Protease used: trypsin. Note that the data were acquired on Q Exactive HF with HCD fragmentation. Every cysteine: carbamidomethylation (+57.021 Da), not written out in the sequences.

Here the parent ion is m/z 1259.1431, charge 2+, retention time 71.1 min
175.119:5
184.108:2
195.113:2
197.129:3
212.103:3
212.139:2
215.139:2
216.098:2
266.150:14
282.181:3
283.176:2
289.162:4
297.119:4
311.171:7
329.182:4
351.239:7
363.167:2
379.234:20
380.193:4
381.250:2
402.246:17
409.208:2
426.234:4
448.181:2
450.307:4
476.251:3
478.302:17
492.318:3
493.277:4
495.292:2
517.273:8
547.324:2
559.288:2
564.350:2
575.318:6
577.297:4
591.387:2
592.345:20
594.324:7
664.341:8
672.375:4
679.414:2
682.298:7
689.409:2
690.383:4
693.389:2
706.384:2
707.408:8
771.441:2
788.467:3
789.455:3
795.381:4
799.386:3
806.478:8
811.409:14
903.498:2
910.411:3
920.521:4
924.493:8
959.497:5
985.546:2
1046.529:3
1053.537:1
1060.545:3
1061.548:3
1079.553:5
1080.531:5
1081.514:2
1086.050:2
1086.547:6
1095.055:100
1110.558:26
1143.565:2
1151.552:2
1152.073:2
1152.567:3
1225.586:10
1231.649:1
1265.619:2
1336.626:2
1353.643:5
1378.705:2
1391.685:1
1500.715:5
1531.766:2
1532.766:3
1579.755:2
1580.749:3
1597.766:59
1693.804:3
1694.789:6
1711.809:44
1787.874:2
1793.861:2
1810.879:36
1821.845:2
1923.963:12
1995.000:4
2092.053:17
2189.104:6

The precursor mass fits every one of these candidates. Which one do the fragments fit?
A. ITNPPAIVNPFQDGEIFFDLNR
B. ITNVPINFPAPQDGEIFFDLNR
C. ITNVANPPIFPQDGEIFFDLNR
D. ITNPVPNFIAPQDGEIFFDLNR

Best fit: A
Matching b and y ions: 30 for A, 16 for B, 19 for C and 19 for D.

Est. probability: 99%
Peak identities:
mz,ion
175.119,y1
184.108,int. NP-CO
195.113,int. PP
197.129,b2-H2O
212.103,int. NP
215.139,b2
216.098,int. TN
266.150,int. PPA
282.181,int. PAI
289.162,y2
311.171,b3-H2O
329.182,b3
379.234,int. PPAI
380.193,int. NPPA
381.250,int. PAIV
402.246,y3
409.208,b4-NH3
426.234,b4
448.181,int. FQDG
478.302,int. PPAIV
495.292,int. PAIVN
517.273,y4
577.297,b6-NH3
592.345,int. PPAIVN
594.324,b6
664.341,y5
679.414,a7
690.383,b7-NH3
707.408,b7
788.467,b8-H2O
789.455,b8-NH3
799.386,y13(2+)
806.478,b8
811.409,y6
903.498,b9-NH3
920.521,b9
924.493,y7
1046.529,y18(2+)
1053.537,y8
1086.050,y19-H2O(2+)
1086.547,y19-NH3(2+)
1095.055,y19(2+)
1110.558,y9
1143.565,y20-NH3(2+)
1152.073,y20(2+)
1152.567,y20(2+) 13C
1225.586,y10
1336.626,y11-NH3
1353.643,y11
1500.715,y12
1579.755,y13-H2O
1580.749,y13-NH3
1597.766,y13
1693.804,y14-H2O
1694.789,y14-NH3
1711.809,y14
1793.861,y15-NH3
1810.879,y15
1923.963,y16
1995.000,y17
2092.053,y18
2189.104,y19